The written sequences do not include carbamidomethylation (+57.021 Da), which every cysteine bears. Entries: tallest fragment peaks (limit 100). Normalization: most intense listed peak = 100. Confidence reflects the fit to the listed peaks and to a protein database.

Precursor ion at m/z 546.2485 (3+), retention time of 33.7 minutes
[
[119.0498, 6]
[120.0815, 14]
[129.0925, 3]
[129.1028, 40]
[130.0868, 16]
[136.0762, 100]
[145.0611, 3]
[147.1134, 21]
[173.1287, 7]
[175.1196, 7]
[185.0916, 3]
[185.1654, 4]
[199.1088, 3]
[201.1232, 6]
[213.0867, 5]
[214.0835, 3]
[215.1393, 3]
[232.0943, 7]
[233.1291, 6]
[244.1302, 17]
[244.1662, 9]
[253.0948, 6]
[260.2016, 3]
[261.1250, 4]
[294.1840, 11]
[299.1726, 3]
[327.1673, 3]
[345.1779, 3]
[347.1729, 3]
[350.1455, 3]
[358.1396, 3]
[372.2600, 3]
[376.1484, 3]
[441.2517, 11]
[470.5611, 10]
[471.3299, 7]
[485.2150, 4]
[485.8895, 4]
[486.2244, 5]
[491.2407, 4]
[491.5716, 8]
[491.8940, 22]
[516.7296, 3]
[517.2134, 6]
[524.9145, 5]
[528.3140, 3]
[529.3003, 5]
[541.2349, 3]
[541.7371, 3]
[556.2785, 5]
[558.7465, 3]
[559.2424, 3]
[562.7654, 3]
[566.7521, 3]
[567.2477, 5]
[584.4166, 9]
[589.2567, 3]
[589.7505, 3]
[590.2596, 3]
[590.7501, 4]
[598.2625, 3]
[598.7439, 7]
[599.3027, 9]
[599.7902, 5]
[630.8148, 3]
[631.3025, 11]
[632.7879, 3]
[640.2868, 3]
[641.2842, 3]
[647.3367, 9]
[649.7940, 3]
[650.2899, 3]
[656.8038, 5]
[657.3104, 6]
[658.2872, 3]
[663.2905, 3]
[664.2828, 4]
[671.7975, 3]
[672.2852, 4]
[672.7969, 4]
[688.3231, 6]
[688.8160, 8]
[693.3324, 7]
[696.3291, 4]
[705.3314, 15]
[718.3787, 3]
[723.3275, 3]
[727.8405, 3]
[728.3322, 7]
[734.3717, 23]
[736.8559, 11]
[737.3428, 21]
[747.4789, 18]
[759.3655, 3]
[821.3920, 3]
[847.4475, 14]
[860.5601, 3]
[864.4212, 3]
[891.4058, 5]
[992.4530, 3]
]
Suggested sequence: YPDHM[Oxidation]K[Formyl]QHDFFK [highly likely, 90%]
Modified residues: oxidation on M5 and formylation on K6 | Calculated monoisotopic mass: 1635.7140 Da | Bond coverage: 10 of 11 | From protein: Green fluorescent protein (GFP, P42212) | Protein positions: 74-85 | Precursor neutral mass: 1635.724 Da | Order not fixed by the main ion series: M5-K6
Peak assignments: 147.1134 (y1) | 294.1840 (y2) | 441.2517 (y3) | 556.2785 (y4) | 693.3324 (y5) | 347.1729 (y5²⁺) | 821.3920 (y6) | 562.7654 (y8²⁺) | 631.3025 (y9²⁺) | 688.8160 (y10²⁺) | 737.3428 (y11²⁺) | 491.8940 (y11³⁺) | 261.1250 (b2) | 376.1484 (b3) | 541.2349 (b8²⁺) | 598.7439 (b9²⁺) | 672.2852 (b10²⁺) | 129.1028 (y1-H2O) | 130.0868 (y1-NH3) | 728.3322 (y11-H2O²⁺) | 358.1396 (b3-H2O) | 233.1291 (a2) | 524.9145 (precursor-CH4SO³⁺) | 350.1455 (int PDH) | 120.0815 (Imm-F) | 136.0762 (Imm-Y) | 541.7371 (b8²⁺ isotope)

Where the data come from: Material from Homo sapiens was analysed. The protein sample was treated with trypsin for digestion. Spectra were recorded on Orbitrap Fusion using HCD fragmentation.